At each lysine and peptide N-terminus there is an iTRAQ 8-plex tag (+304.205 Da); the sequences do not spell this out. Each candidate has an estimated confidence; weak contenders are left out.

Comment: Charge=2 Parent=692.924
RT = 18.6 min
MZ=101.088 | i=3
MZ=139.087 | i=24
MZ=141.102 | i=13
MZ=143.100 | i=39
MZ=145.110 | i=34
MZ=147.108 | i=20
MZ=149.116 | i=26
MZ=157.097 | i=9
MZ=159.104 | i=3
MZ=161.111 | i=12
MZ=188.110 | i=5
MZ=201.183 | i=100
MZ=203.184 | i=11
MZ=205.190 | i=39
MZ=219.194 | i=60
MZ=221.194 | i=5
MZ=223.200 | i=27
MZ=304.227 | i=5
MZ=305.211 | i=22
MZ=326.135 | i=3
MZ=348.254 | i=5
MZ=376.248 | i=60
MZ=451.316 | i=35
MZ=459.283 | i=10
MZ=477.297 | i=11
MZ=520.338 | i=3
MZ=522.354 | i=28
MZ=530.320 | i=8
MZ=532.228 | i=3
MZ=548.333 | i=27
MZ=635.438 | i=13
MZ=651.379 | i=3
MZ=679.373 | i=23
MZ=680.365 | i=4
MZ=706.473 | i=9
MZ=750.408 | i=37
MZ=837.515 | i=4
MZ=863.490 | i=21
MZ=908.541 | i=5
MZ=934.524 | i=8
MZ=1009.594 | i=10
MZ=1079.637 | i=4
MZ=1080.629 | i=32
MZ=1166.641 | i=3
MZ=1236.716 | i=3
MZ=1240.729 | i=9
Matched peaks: 451.316 [y1]; 522.354 [y2]; 635.438 [y3]; 706.473 [y4]; 837.515 [y5]; 908.541 [y6]; 1009.594 [y7]; 376.248 [b1]; 477.297 [b2]; 548.333 [b3]; 679.373 [b4]; 750.408 [b5]; 863.490 [b6]; 934.524 [b7]; 459.283 [b2-H2O]; 530.320 [b3-H2O]; 348.254 [a1]; 520.338 [a3]; 651.379 [a4]; 305.211 [intact tag]
Top candidate: ATAMAIAK 99%
Mods: only the fixed ones
Molecular formula: C47[13C]14H109N15[15N]2O16S
Explained intensity: 41%
Neutral mass: 1383.833 Da
Stretches of unproven order: none

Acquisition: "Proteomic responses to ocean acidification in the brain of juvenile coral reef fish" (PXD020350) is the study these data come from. The sample material stems from Acanthochromis polyacanthus. Experimental condition: material: whole brain; time: juvenile, 5 weeks old; extract: protein, tryptic peptides, SCX fractionated; mixed channels: control and elevated CO2 (short-term, long-term, inter-generational) for sensitive and tolerant parental phenotypes. Enzymatic digestion was performed using trypsin. The peptides were measured on Q Exactive HF.